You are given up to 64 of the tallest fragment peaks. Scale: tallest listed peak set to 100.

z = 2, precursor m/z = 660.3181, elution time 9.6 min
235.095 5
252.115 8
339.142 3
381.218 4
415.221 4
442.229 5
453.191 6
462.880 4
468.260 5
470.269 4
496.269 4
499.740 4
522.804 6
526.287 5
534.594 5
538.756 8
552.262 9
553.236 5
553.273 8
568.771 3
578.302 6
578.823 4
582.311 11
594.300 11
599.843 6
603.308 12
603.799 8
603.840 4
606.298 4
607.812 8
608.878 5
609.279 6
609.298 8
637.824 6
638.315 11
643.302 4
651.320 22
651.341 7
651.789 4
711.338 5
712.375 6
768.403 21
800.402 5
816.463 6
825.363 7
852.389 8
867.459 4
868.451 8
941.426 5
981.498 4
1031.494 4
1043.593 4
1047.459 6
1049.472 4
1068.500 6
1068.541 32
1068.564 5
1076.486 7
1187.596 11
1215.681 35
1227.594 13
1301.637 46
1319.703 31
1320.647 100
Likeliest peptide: (cam)-GHSNVWNSHPK [low]; alternatively GH(cam)SNVWNSHPK [very low]
Same sequence; the site is what is uncertain.
Measured neutral mass: 1318.622 Da
Interpreted peaks for the first candidate: 252.115 -> b2, 339.142 -> b3, 453.191 -> b4, 468.260 -> y4, 552.262 -> b5, 582.311 -> y5, 594.300 -> y10-H2O++, 603.308 -> y10++, 651.320 -> p-H2O++, 768.403 -> y6, 852.389 -> b7, 867.459 -> y7, 981.498 -> y8, 1068.541 -> y9, 1076.486 -> b9, 1187.596 -> y10-H2O

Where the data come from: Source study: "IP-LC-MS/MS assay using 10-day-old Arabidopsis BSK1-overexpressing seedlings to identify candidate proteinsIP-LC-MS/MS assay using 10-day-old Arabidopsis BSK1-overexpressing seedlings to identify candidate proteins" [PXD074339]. Source species: Arabidopsis thaliana. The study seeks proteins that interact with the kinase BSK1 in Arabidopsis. Experimental condition: material: seedlings; time: 10 days; extract: anti-GFP immunoprecipitation. Proteins were subjected to digestion with trypsin. How were the spectra acquired? On timsTOF Pro, using CID.